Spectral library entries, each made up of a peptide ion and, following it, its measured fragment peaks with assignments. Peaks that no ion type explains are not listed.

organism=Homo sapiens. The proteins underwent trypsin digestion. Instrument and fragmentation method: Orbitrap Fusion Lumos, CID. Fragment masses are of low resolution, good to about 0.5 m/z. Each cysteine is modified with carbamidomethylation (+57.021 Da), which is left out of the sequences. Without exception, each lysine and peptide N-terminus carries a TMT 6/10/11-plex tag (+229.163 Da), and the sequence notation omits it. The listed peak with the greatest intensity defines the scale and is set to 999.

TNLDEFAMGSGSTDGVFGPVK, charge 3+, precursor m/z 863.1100
376.3 231 y1
572.5 576 y3
573.4 176 y3 iso1
629.5 999 y4
630.5 332 y4 iso1
762.1 73 b13-H2O^2
776.6 757 y5
777.6 409 y5 iso1
802.5 111 b5
819.7 84 b14-H2O^2 or y15^2
897.5 59 b16-H2O^2
906.4 259 b16^2
932.6 72 y7
949.6 170 b6
950.7 101 b6 iso1
979.9 130 b17^2
1008.9 496 b18^2
1020.6 243 b7
1021.6 174 b7 iso1
1151.7 427 b8
1152.6 392 b8 iso1
1208.7 70 b9
1209.7 66 b9 iso1
1295.7 82 b10
1296.7 80 b10 iso1
Certainty: firm

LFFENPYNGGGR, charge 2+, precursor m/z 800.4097
315.3 123 a1
343.3 364 b1
462.4 75 a2
490.3 341 b2
609.6 99 a3
637.4 230 b3
720.4 501 y7
738.5 82 a4
766.5 615 b4
791.8 456 parent-H2O^2
834.5 534 y8
852.6 87 a5
880.6 659 b5
881.5 77 b5 iso1
963.4 305 y9
1110.6 552 y10
1140.7 135 b7
1141.8 101 b7 iso1
1254.7 137 b8
1257.7 999 y11
1258.6 107 y11 iso1
1425.8 130 b11
Certainty: firm

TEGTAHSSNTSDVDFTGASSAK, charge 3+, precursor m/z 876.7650
376.3 121 y1
447.4 151 y2
534.5 266 y3
557.9 82 b9^2
599.4 73 b10-H2O^2
608.4 71 b10^2
621.5 521 y4
689.5 118 b5
692.6 189 y5
700.4 100 b12-H2O^2
709.5 732 b12^2
749.6 765 y6
759.0 523 b13^2
807.7 198 b14-H2O^2
816.6 999 b14^2
826.5 183 b6
850.6 446 y7
890.1 250 b15^2
931.6 427 b16-H2O^2
940.5 377 b16^2
960.1 161 b17-H2O^2
969.0 268 b17^2
995.7 92 b18-H2O^2
997.6 368 y8
1004.6 597 b18^2
1039.1 170 b19-H2O^2
1082.6 171 b20-H2O^2
1091.6 124 b20^2
1112.7 466 y9
1118.2 173 b21-H2O^2
1127.1 125 b21^2
1211.8 148 y10
1326.8 77 y11
1413.9 89 y12
Certainty: firm